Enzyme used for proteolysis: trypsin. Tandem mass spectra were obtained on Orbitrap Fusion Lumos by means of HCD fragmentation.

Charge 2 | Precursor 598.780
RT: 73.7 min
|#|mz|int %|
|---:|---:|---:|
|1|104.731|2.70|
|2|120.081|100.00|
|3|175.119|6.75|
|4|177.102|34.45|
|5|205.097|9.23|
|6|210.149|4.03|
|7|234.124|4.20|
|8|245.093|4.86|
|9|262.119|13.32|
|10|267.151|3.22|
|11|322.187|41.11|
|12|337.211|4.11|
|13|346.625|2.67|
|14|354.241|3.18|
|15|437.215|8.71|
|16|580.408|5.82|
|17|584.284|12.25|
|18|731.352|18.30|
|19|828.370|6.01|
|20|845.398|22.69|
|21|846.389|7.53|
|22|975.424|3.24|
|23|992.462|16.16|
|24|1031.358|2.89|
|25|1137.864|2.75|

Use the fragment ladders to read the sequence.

Given a precursor m/z of 598.780 and a charge of 2+, the neutral mass equals 1195.545 Da.

Reading the y ions from the C-terminus, with water plus a proton (19.018) as the start:
y1 175.119: +156.101 = R
y2 322.187: +147.068 = F
y3 437.215: +115.028 = D
y4 584.284: +147.069 = F
y5 731.352: +147.068 = F
y6 845.398: +114.046 = N
y7 992.462: +147.064 = F
From the end of the y ladder to the whole peptide (MH+): 204.09 = maybe F + G; order not shown

Combined: (204.09 Da)FNFFDFR. These steps give only the mass of each gap.

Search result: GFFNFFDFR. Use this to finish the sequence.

GF accounts for the 204.09 gap (calc. 204.090).
Whole peptide: calculated 1195.545 Da, measured 1195.545.

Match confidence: near certain
Peak annotations:
Imm-F: 120.081
y2: 322.187
a2: 177.102
y6: 845.398
y5: 731.352
y7: 992.462
int FN: 262.119
y4: 584.284
b2: 205.097
y3: 437.215
y1: 175.119
y6-NH3: 828.370
int FN-CO: 234.124